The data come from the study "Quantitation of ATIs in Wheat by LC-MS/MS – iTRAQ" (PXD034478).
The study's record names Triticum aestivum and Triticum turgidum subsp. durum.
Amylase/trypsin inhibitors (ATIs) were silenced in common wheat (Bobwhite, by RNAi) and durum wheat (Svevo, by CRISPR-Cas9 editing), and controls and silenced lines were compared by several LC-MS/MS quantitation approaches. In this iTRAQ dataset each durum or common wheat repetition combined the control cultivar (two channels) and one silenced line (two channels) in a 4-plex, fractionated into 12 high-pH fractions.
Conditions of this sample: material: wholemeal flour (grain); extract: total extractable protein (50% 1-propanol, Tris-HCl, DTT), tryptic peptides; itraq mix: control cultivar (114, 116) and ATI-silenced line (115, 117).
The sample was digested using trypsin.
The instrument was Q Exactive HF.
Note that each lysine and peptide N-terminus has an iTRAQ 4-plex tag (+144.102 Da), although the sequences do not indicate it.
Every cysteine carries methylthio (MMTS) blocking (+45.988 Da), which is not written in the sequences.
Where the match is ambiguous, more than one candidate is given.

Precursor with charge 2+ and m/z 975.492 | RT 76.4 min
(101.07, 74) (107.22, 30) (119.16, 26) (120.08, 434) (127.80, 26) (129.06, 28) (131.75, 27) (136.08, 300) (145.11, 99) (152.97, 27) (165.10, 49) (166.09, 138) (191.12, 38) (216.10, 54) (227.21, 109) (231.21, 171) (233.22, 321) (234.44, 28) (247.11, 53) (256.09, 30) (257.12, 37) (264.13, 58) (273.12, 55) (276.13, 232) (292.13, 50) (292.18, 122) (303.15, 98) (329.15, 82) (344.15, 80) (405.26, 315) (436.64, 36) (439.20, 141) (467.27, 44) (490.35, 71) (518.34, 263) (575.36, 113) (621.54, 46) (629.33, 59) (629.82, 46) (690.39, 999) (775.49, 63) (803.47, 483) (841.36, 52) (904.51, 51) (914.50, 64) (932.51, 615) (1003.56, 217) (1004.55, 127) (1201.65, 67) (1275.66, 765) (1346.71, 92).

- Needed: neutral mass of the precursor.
  Using (m/z − 1.00728) × 2, the mass is 1948.969 Da.

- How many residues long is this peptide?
  It contains 16 residues.

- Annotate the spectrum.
  166.09 [y1]; 329.15 [y2]; 292.18 [b1]; 405.26 [b2]; 518.34 [b3]; 575.36 [b4]; 690.39 [b5]; 803.47 [b6]; 932.51 [b7]; 1003.56 [b8]; 1275.66 [b11]; 1346.71 [b12]; 439.20 [y3-H2O]; 914.50 [b7-H2O]; 490.35 [a3]; 129.06 [int. GA]; 216.10 [int. SQ]; 257.12 [int. QGA]; 264.13 [int. QY-CO]; 273.12 [int. SQG]; 276.13 [int. FQ]; 292.13 [int. QY]; 344.15 [int. ASQG]; 101.07 [imm Q]; 120.08 [imm F]; 136.08 [imm Y]; 145.11 [intact tag]

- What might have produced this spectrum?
  FLIGDIEASQGAFQYF 99%

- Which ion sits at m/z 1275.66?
  mz=1275.66; ion=b11; description=the first 11 residues (FLIGDIEASQG), charge 1+